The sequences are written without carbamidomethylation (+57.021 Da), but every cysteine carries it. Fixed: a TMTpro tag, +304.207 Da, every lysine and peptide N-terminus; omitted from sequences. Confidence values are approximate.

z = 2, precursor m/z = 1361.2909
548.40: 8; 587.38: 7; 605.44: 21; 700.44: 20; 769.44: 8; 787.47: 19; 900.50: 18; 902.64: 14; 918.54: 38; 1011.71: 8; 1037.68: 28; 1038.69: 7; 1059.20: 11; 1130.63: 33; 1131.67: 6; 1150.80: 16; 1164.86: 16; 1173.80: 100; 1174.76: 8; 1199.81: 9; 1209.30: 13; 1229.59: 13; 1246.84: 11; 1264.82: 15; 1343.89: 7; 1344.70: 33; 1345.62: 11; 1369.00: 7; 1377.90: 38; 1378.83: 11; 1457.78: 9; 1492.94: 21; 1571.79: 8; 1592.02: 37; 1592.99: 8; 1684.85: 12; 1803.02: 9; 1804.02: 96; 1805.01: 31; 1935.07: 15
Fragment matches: 548.40 [y2] | 605.44 [y3] | 1037.68 [y4] | 1150.80 [y5] | 1264.82 [y6] | 1377.90 [y7] | 1492.94 [y8] | 1592.02 [y9] | 1804.02 [y11] | 902.64 [y11^2] | 1935.07 [y12] | 1011.71 [y13^2] | 1173.80 [y16^2] | 700.44 [b4] | 787.47 [b5] | 918.54 [b6] | 1130.63 [b8] | 1229.59 [b9] | 1344.70 [b10] | 1457.78 [b11] | 1571.79 [b12] | 1684.85 [b13] | 1246.84 [y6-H2O] | 1164.86 [y16-H2O^2] | 769.44 [b5-H2O] | 900.50 [b6-H2O] | 1059.20 [b14^2 or y14-H2O^2] | 1038.69 [y4 iso1] | 1131.67 [b8 iso1] | 1345.62 [b10 iso1] | 1378.83 [y7 iso1] | 1592.99 [y9 iso1] | 1805.01 [y11 iso1]
Matches:
* APNISMPDVDLNLKGPK [0.99]
Mods: only the fixed ones; Elemental formula: C103[13C]21H208N24[15N]6O34S; Precursor error: -1.6 ppm; Bonds covered: 12 of 16; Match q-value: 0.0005; Protein: Neuroblast differentiation-associated protein AHNAK (AHNAK, Q09666); Protein positions: 2450-2466; Taxon: Homo sapiens; Neutral mass: 2720.567 Da

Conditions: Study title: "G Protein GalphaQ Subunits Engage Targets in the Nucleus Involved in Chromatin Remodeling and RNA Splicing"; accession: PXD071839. The biological source of the sample is Homo sapiens. Biotin labeling (500 µM, 1 h), streptavidin pulldown, on-bead trypsin digestion, TMT10plex labeling, high-pH reversed-phase fractionation into 8 fractions; nano-LC C18 on Orbitrap Fusion with multinotch SPS-MS3; Proteome Discoverer 2.4. Conditions of this sample: strain: HEK293A; material: cells; extract: streptavidin pulldown of biotinylated proteins; multiplexed conditions: Galphaq(Q209L)-TurboID, Galphaq(wild type)-TurboID, TurboID-CaaX control. Enzyme: trypsin. Acquisition: CID on Orbitrap Fusion. MS2 resolution: low (0.5 m/z tolerance).